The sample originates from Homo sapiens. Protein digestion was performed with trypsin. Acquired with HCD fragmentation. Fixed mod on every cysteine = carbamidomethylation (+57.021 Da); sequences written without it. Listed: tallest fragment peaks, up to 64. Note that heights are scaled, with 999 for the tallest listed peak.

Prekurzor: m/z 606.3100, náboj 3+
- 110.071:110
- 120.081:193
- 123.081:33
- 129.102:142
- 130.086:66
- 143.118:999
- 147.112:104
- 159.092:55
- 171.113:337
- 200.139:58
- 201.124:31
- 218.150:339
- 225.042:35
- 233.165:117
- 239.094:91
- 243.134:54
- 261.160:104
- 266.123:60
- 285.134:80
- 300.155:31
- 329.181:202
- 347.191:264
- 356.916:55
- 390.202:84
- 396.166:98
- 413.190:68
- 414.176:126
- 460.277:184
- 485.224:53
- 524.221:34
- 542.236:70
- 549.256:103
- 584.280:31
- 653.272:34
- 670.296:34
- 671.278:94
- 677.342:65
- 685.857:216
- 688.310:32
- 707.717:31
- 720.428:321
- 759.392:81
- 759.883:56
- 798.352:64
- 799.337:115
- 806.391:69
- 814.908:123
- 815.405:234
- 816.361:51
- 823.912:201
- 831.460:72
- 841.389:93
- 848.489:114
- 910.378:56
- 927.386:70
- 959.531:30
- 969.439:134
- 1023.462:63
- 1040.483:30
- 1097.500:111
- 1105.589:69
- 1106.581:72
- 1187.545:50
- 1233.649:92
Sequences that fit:
* AVEFHQEQQIFIEAK	confident
Modifications: none | Molecular formula: C83H125N21O25 | Monoisotopic mass: 1815.9155 Da | Precursor error: -4.1 ppm | Share of listed intensity explained: 83% | Cleavages seen: 12 of 14 | Source protein: Neurexophilin-3 (NXPH3, O95157) | Protein positions: 154-168 | Residues whose order the peaks leave open: A1-V2, I10-F11
Ion assignments:
ion	m/z
a2+	143.118
y2+	218.150
b2+	171.113
y6+	720.428
y3+	347.191
y13-NH3++	815.405
y11++	685.857
y3-H2O+	329.181
y13++	823.912
F immonium	120.081
y4+	460.277
y1-H2O+	129.102
b8+	969.439
internal EFH	414.176
y13-H2O++	814.908
internal IF-CO	233.165
y7+	848.489
b9+	1097.500
H immonium	110.071
y1+	147.112
internal IF	261.160
b9++	549.256
internal EFH-H2O	396.166
b7+	841.389
y10+	1233.649
internal FIE	390.202
y12++	759.392
internal FH	285.134
y7-NH3+	831.460
internal EFHQ	542.236
y9+	1105.589
internal FHQ	413.190
y1-NH3+	130.086
y11-NH3++	677.342
internal HQ	266.123
y2-H2O+	200.139
internal IE	243.134
b8++	485.224
b3+	300.155
b5+	584.280
y2-NH3+	201.124